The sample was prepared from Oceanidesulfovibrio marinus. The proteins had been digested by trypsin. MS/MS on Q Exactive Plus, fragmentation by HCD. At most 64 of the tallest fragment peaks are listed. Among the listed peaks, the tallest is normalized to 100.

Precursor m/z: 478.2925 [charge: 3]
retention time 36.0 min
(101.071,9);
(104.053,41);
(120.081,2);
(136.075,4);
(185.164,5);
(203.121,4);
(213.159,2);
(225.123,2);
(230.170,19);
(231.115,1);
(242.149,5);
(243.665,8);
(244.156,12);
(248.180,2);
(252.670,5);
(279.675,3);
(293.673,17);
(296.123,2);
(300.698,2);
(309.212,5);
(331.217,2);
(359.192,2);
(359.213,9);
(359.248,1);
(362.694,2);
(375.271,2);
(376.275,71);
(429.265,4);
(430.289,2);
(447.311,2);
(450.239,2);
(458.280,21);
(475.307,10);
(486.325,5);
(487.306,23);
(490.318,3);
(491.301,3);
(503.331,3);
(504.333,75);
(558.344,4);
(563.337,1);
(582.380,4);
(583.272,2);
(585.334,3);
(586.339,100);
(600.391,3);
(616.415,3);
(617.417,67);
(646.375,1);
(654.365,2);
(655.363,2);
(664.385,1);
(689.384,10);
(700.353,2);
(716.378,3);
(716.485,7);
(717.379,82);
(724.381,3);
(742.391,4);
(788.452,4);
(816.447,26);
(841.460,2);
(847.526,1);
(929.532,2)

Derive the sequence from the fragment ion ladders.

The precursor's neutral mass is 1431.856 Da, given m/z 478.2925 and charge 3+.

The y series goes from the C-terminus, and its starting value is water plus a proton (19.018):
y1 376.275: +357.257 = K(+229.16)
y2 504.333: +128.058 = Q
y3 617.417: +113.084 = L/I
y4 716.485: +99.068 = V
y5 847.526: +131.041 = M
Between the last y ion and the whole peptide (MH+): 585.34 = an open gap

b series, reading in from the N-terminus, initial value a proton (1.007):
b1 359.213: +358.206 = E with the terminal +229.16
b2 458.280: +99.067 = V
b3 586.339: +128.059 = Q
b4 717.379: +131.040 = M
b5 816.447: +99.068 = V
b6 929.532: +113.085 = L/I
MH+ less water exceeds the last b ion by 485.32, corresponding to a gap that could be K(+229.16) + Q

It matches (tmt)-EVQMVLQK(tmt), which is 1431.853 Da by calculation. Telling L from I takes more than these masses.

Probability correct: 0.99
Explained peaks:
m/z 376.275: y1
m/z 504.333: y2
m/z 252.670: y2^2
m/z 617.417: y3
m/z 309.212: y3^2
m/z 716.485: y4
m/z 847.526: y5
m/z 359.213: b1
m/z 458.280: b2
m/z 586.339: b3
m/z 717.379: b4
m/z 816.447: b5
m/z 929.532: b6
m/z 359.248: y1-NH3
m/z 486.325: y2-H2O
m/z 487.306: y2-NH3
m/z 244.156: y2-NH3^2
m/z 600.391: y3-NH3
m/z 300.698: y3-NH3^2
m/z 700.353: b4-NH3
m/z 331.217: a1
m/z 430.289: a2
m/z 558.344: a3
m/z 689.384: a4
m/z 788.452: a5
m/z 185.164: int. VL-CO
m/z 203.121: int. MV-CO
m/z 213.159: int. VL
m/z 231.115: int. MV
m/z 242.149: int. LQ
m/z 101.071: imm. Q
m/z 104.053: imm. M
m/z 230.170: tag ion